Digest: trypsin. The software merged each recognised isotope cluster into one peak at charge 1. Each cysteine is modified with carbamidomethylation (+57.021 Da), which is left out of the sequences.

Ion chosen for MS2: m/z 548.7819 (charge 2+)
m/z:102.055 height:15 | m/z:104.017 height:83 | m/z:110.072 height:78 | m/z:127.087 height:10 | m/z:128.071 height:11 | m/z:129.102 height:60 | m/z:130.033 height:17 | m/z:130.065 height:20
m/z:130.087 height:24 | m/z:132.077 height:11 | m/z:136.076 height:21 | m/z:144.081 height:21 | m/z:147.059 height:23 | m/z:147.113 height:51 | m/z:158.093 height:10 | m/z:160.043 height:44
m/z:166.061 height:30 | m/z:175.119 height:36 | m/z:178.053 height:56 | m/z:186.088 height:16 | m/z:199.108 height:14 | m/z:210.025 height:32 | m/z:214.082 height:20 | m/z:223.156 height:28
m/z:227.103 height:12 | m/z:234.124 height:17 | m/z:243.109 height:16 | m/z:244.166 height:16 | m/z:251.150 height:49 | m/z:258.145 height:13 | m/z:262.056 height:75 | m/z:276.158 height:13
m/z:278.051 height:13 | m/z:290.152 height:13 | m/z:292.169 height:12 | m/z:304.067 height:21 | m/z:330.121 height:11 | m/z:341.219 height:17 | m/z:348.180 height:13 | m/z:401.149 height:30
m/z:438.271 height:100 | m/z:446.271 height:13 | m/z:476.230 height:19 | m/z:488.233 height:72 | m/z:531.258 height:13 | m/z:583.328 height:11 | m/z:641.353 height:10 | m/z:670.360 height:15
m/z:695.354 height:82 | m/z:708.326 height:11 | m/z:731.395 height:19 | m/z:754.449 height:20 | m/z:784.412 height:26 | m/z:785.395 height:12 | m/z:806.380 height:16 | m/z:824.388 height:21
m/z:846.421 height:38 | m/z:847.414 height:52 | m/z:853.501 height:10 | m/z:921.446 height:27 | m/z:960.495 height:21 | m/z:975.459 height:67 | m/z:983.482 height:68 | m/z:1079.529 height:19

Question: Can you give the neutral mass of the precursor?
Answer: Result 1095.549 Da; calc: (m/z − 1.00728) × 2.

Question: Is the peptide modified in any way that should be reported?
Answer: None.

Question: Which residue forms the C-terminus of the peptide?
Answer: Lysine (K).

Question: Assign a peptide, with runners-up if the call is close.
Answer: IHDGGLVEEK
Est. probability: 0.90

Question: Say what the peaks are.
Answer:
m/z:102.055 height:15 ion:imm E | m/z:104.017 height:83 ion:? | m/z:110.072 height:78 ion:imm H | m/z:127.087 height:10 ion:? | m/z:128.071 height:11 ion:? | m/z:129.102 height:60 ion:y1-H2O | m/z:130.033 height:17 ion:? | m/z:130.065 height:20 ion:?
m/z:130.087 height:24 ion:y1-NH3 | m/z:132.077 height:11 ion:? | m/z:136.076 height:21 ion:? | m/z:144.081 height:21 ion:? | m/z:147.059 height:23 ion:? | m/z:147.113 height:51 ion:y1 | m/z:158.093 height:10 ion:? | m/z:160.043 height:44 ion:?
m/z:166.061 height:30 ion:? | m/z:175.119 height:36 ion:? | m/z:178.053 height:56 ion:? | m/z:186.088 height:16 ion:? | m/z:199.108 height:14 ion:? | m/z:210.025 height:32 ion:? | m/z:214.082 height:20 ion:? | m/z:223.156 height:28 ion:a2
m/z:227.103 height:12 ion:? | m/z:234.124 height:17 ion:? | m/z:243.109 height:16 ion:? | m/z:244.166 height:16 ion:? | m/z:251.150 height:49 ion:b2 | m/z:258.145 height:13 ion:y2-H2O | m/z:262.056 height:75 ion:? | m/z:276.158 height:13 ion:y2
m/z:278.051 height:13 ion:? | m/z:290.152 height:13 ion:? | m/z:292.169 height:12 ion:? | m/z:304.067 height:21 ion:? | m/z:330.121 height:11 ion:? | m/z:341.219 height:17 ion:? | m/z:348.180 height:13 ion:? | m/z:401.149 height:30 ion:?
m/z:438.271 height:100 ion:? | m/z:446.271 height:13 ion:? | m/z:476.230 height:19 ion:? | m/z:488.233 height:72 ion:? | m/z:531.258 height:13 ion:? | m/z:583.328 height:11 ion:? | m/z:641.353 height:10 ion:? | m/z:670.360 height:15 ion:?
m/z:695.354 height:82 ion:? | m/z:708.326 height:11 ion:? | m/z:731.395 height:19 ion:y7 | m/z:754.449 height:20 ion:? | m/z:784.412 height:26 ion:? | m/z:785.395 height:12 ion:? | m/z:806.380 height:16 ion:? | m/z:824.388 height:21 ion:?
m/z:846.421 height:38 ion:y8 | m/z:847.414 height:52 ion:? | m/z:853.501 height:10 ion:? | m/z:921.446 height:27 ion:? | m/z:960.495 height:21 ion:? | m/z:975.459 height:67 ion:? | m/z:983.482 height:68 ion:y9 | m/z:1079.529 height:19 ion:?